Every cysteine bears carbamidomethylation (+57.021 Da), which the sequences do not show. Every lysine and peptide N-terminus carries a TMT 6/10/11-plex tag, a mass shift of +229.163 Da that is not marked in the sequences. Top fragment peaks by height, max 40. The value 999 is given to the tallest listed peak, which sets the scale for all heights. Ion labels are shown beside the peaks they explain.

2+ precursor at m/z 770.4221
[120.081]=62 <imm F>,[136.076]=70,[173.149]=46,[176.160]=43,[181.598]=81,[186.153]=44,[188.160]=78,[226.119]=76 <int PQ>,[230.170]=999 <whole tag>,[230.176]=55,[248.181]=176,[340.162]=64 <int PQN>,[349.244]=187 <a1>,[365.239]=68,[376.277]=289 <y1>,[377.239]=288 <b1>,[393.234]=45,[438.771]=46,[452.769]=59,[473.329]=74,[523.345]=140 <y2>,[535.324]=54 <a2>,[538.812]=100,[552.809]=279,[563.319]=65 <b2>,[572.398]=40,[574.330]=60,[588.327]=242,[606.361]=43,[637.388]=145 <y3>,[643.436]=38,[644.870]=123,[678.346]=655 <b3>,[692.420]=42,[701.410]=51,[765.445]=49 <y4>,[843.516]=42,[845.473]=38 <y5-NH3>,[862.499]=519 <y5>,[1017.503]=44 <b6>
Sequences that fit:
1. FWDPQNFK [secure, 99%]
Modified residues: only the fixed ones; Chemical formula: C69[13C]8H108N14[15N]2O17; Theoretical neutral mass: 1538.8287 Da; Precursor mass error: +0.6 ppm; Share of listed intensity explained: 65%; Bonds covered: 7 of 7; Neutral mass: 1538.830 Da; Residues whose order the peaks leave open: none

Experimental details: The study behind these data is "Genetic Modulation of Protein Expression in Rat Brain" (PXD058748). Material from Rattus norvegicus was analysed. Conditions of this sample: material: whole brain. The peptides result from digestion with trypsin. Fragmentation by HCD; spectra measured on Orbitrap Fusion.